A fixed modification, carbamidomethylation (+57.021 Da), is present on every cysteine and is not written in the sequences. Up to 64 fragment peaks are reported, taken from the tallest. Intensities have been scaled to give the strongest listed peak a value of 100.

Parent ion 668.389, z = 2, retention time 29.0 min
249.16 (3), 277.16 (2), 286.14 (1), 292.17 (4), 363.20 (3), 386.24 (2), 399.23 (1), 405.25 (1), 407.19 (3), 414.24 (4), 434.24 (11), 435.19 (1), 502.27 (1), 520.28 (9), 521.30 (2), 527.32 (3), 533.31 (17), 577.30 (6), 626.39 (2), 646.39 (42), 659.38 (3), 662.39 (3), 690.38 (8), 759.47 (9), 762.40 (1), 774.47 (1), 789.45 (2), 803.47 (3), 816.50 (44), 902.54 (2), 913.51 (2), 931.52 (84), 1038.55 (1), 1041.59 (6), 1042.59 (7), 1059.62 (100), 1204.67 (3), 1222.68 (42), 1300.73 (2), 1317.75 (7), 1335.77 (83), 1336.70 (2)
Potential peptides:
#1 IYKDGILVASTR, 99%
Modifications: none
Chemical formula: C60H102N16O18
Calculated mass: 1334.7558 Da
Explained intensity: 94%
Backbone bonds with an ion: 9 of 11
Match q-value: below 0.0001
Protein match: T9SS C-terminal target domain-containing protein (D1632_11065, A0A3M7LF51)
Position in protein: 327-338
Organism: Chryseobacterium nematophagum
Residues the ladder does not order: S10-R12
Matched peaks:
249.16 a2
277.16 b2
286.14 int. DGI
292.17 int. YK
363.20 y3
399.23 int. DGIL
405.25 b3
407.19 int. YKD
414.24 int. KDGI
434.24 y4
502.27 b4-H2O
520.28 b4
533.31 y5
577.30 b5
646.39 y6
659.38 p-H2O(2+)
662.39 a6
690.38 b6
759.47 y7
803.47 b7
816.50 y8
902.54 b8
913.51 y9-H2O
931.52 y9
1042.59 b10-H2O
1059.62 y10
1204.67 y11-H2O
1222.68 y11
1335.77 p

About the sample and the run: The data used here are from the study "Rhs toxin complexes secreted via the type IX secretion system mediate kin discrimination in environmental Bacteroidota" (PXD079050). Taxon: Chryseobacterium nematophagum. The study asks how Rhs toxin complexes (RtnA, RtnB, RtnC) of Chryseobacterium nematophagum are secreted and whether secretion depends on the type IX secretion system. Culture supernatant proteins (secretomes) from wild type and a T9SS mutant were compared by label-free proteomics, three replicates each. Sample conditions: material: culture supernatant (secreted proteins); genotype: wild type; time: overnight culture; extract: TCA precipitation. Proteolysis was carried out with trypsin. The instrument was timsTOF HT.